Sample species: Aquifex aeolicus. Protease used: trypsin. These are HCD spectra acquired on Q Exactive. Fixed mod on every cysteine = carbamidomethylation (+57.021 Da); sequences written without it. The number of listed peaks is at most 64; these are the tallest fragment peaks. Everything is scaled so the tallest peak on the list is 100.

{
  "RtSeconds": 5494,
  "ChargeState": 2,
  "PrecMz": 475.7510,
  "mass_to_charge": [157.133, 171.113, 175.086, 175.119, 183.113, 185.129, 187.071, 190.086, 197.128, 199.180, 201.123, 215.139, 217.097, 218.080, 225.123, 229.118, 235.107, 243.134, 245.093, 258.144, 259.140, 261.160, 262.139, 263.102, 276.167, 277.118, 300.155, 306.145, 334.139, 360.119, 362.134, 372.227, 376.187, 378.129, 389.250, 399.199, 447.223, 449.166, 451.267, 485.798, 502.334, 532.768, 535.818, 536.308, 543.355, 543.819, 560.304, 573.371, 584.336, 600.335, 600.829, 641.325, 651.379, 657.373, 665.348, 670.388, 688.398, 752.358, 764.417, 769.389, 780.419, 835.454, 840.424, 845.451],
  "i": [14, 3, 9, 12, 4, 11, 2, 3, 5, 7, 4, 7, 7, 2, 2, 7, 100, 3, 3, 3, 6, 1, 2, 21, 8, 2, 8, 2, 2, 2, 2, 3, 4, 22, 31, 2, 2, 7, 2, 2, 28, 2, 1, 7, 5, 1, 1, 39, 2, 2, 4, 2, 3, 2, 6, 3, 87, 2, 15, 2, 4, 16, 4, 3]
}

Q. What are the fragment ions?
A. y1 (175.12), internal-DA (187.07), internal-IT-18 (197.13), internal-IT (215.14), a2 (235.11), b2-18 (245.09), y2-17 (259.14), b2 (263.10), y2 (276.17), internal-DAI (300.16), internal-FDA (334.14), b3-18 (360.12), y3-17 (372.23), b3 (378.13), y3 (389.25), internal-FDAI (447.22), b4 (449.17), y4 (502.33), y5 (573.37), y6-18 (670.39), y6 (688.40)

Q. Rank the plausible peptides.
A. DFDAIITR
Estimated confidence: very high
Lower-ranked matches: none in contention
Likely also present: IAVEFLEK (2+, m/z 474.77): b2 (185.13), y4 (536.31), b5 (560.30), y5 (665.35), y6 (764.42), y7 (835.45)